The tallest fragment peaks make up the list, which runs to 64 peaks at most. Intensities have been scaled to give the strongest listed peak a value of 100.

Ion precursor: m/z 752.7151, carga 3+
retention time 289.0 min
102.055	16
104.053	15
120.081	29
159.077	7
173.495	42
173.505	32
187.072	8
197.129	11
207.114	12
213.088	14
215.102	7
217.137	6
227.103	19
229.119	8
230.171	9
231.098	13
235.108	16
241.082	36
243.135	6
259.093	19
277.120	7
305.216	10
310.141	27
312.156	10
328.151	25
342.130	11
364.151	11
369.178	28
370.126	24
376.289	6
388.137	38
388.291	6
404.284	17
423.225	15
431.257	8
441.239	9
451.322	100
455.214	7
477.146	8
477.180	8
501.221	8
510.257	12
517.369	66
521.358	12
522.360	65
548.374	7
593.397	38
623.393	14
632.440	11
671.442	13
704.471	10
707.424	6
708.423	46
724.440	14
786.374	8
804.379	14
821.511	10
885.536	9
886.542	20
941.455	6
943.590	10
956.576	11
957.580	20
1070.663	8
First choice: EEEIPETISFEMLDAAK(tmtpro) (near certain)
Chemical formula: C93[13C]7H159N19[15N]2O35S | Theoretical neutral mass: 2255.1204 Da | Intensity explained: 55% | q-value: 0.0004 | Protein: Protein FAM162A (Fam162a, Q9D6U8) | Protein positions: 81-97 | Residues the ladder does not order: P5-I8, S9-M12
Ions assigned:
| m/z | ion |
|---|---|
| 451.322 | y1 |
| 522.360 | y2 |
| 708.423 | y4 |
| 388.137 | b3 |
| 593.397 | y3 |
| 241.082 | b2-H2O |
| 120.081 | imm. F |
| 310.141 | internal PET-H2O |
| 328.151 | internal PET |
| 370.126 | b3-H2O |
| 259.093 | b2 |
| 227.103 | internal PE |
| 102.055 | a1 |
| 235.108 | internal SF |
| 104.053 | imm. M |
| 231.098 | a2 |
| 207.114 | internal SF-CO |
| 364.151 | internal SFE |
| 821.511 | y5 |
| 305.216 | intact tag |
| 441.239 | internal IPET |
| 229.119 | internal LD |
| 501.221 | b4 |
| 187.072 | internal DA |
| 277.120 | internal FE |
| 159.077 | internal DA-CO |
| 941.455 | b8 |
| 243.135 | internal EI |

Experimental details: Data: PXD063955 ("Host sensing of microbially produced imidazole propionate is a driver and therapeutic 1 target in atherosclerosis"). The sample originates from Mus musculus. Peptides were produced with trypsin as the protease. The mass spectrometer used was Orbitrap Fusion, with HCD as the fragmentation method.